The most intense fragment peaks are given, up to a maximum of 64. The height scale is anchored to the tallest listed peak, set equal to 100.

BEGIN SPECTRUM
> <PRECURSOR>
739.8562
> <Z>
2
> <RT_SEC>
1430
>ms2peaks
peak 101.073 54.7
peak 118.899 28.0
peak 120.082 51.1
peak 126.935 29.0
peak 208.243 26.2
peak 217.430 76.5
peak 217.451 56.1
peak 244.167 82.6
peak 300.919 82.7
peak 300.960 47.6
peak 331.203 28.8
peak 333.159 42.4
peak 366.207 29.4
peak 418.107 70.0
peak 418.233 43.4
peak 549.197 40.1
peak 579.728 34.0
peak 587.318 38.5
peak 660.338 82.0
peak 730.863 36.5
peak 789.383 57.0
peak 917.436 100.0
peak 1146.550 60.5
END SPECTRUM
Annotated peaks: 244.167 is y2, 331.203 is y3, 418.233 is y4, 660.338 is y7, 789.383 is y8, 917.436 is y9, 1146.550 is y11, 333.159 is b3, 101.073 is immonium Q, 120.082 is immonium F
Proposed peptide: FGQTQQEGGQSSPK - 0.99
Chemical formula: C61H95N19O24; Monoisotopic mass: 1477.6797 Da; Mass error: +12.2 ppm; Protein: Trypsin-like peptidase domain-containing protein (KIJ12_00665, A0A9Q3SVH4); Residues: 91-104; Peptide ends: one end was not made by the enzyme

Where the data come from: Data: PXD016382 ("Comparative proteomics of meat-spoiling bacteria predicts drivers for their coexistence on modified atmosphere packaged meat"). Recorded for this sample: material: bacterial cells; medium: meat simulation medium; time: exponential growth phase. Proteins were proteolysed with trypsin. For these measurements the instrument was Q Exactive HF-X and fragmentation was done by HCD.